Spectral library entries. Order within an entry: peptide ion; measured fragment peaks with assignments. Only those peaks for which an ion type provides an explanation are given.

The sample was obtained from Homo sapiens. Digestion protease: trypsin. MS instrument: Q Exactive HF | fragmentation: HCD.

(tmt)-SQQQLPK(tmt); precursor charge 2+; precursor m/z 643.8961
230.170[0.936] (intact tag);
257.124[0.054] (QQ internal);
289.207[0.085] (a_1);
317.202[0.210] (b_1);
376.276[0.228] (y_1);
417.266[0.075] (a_2);
445.261[0.190] (b_2);
473.328[1.000] (y_2);
545.325[0.126] (a_3);
573.320[0.252] (b_3);
586.413[0.140] (y_3);
635.382[0.040] (precursor-NH3++);
673.383[0.218] (a_4);
684.351[0.038] (b_4-NH3);
697.443[0.050] (y_4-NH3);
701.378[0.677] (b_4);
714.470[0.054] (y_4);
786.466[0.120] (a_5);
814.462[0.326] (b_5);
825.503[0.036] (y_5-NH3);
842.529[0.051] (y_5)
Chance of being right: 0.99